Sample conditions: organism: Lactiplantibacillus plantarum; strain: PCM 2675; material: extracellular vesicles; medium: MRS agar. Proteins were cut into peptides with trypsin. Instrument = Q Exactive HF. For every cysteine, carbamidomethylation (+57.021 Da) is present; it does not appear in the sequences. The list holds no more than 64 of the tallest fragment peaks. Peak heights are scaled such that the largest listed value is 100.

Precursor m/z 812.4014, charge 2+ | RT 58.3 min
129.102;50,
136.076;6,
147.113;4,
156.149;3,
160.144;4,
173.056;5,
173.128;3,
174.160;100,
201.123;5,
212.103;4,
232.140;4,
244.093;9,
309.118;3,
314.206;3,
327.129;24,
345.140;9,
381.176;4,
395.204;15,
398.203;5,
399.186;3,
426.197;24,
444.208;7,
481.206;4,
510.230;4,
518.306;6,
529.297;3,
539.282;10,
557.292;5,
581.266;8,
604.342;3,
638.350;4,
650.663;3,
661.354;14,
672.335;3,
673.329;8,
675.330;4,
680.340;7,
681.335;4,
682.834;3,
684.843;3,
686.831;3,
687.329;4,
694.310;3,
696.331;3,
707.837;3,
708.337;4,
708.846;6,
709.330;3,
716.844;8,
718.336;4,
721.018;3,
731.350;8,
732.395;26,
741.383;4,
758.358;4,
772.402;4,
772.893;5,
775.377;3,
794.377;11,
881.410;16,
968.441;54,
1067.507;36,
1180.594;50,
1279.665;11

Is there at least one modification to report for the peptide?
No, nothing to report.

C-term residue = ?
R (arginine).

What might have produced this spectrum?
DGATVLVSSNVADYGR
Match probability: 0.99

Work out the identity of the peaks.
232.14 = y2; 395.20 = y3; 510.23 = y4; 581.27 = y5; 680.34 = y6; 794.38 = y7; 881.41 = y8; 968.44 = y9; 1067.51 = y10; 1180.59 = y11; 1279.67 = y12; 173.06 = b2; 244.09 = b3; 345.14 = b4; 444.21 = b5; 557.29 = b6; 327.13 = b4-H2O; 426.20 = b5-H2O; 539.28 = b6-H2O; 638.35 = b7-H2O; 529.30 = a6; 173.13 = int TV-CO; 201.12 = int TV; 314.21 = int TVL; 136.08 = Y immonium

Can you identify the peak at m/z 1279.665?
That's y12 at m/z 1279.665, in other words the last 12 residues (VLVSSNVADYGR), charge 1+.

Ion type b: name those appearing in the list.
b2, b3, b4, b5 and b6.

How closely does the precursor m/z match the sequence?
The calculated m/z equals 812.4023; accordingly, the error equals -1.1 ppm.

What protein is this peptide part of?
Lipoprotein (D6U18_03500, A0ABD7ISI2, Lactiplantibacillus pentosus), residues 129 to 144; the same sequence is also encoded elsewhere (other genes: 4).